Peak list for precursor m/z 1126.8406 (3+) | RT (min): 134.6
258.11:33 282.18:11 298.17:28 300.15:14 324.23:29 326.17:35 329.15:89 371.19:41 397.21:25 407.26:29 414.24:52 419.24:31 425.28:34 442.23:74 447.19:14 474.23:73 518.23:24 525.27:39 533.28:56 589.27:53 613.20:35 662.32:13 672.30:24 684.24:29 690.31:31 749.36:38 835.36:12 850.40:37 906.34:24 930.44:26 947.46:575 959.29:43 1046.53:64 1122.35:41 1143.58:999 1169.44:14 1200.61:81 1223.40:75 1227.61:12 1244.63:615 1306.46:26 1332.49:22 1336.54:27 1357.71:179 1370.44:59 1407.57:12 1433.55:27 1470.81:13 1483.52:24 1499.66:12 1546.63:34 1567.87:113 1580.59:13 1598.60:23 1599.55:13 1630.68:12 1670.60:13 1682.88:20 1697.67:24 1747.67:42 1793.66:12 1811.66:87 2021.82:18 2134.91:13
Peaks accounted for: 419.24 [y3 +PFR], 533.28 [y4 +N], 662.32 [y5 +E], 749.36 [y6 +S], 850.40 [y7 +T], 947.46 [y8 +P], 474.23 [y8 2+], 1046.53 [y9 +V], 1143.58 [y10 +P], 1244.63 [y11 +T], 1357.71 [y12 +I], 1470.81 [y13 +L], 1567.87 [y14 +P], 1682.88 [y15 +D], 329.15 [b4], 442.23 [b5 +L], 589.27 [b6 +M(ox)], 690.31 [b7 +T], 1336.54 [b12], 1407.57 [b13 +A], 1811.66 [b16 +C(cam)ED], 906.34 [b16 2+], 2021.82 [b18 +PL], 2134.91 [b19 +I], 930.44 [y8-NH3], 1227.61 [y11-NH3], 525.27 [b6-CH4SO], 672.30 [b7-H2O], 835.36 [b8-H2O], 1747.67 [b16-CH4SO], 1793.66 [b16-H2O], 414.24 [a5], 258.11 [internal AAD], 298.17 [internal TPV], 300.15 [internal ADL], 324.23 [internal PLI], 326.17 [internal DPL], 371.19 [internal AADL], 425.28 [internal PLIT], 447.19 [internal ADLM(ox)]
Peptide candidates: {"AAADLM(ox)TYC(cam)DAHAC(cam)EDPLITPVPTSENPFR": "very high"}
Chemical formula: C144H220N38O50S3 | Monoisotopic mass: 3377.5003 Da | Mass error: -0.1 ppm | Explained intensity: 84% | Backbone bonds with an ion: 19 of 29 | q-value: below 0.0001 | Source protein: Guanine nucleotide-binding protein G(I)/G(S)/G(O) subunit gamma-3 (Gng3, P63216) | Species: Mus musculus | Residues whose order the peaks leave open: A1-D4, Y8-H12, C14-E15, P28-R30

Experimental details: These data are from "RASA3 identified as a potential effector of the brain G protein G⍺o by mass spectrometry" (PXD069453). Source organism: Mus musculus. The peptides result from digestion with trypsin. Spectrometer: Q Exactive Plus.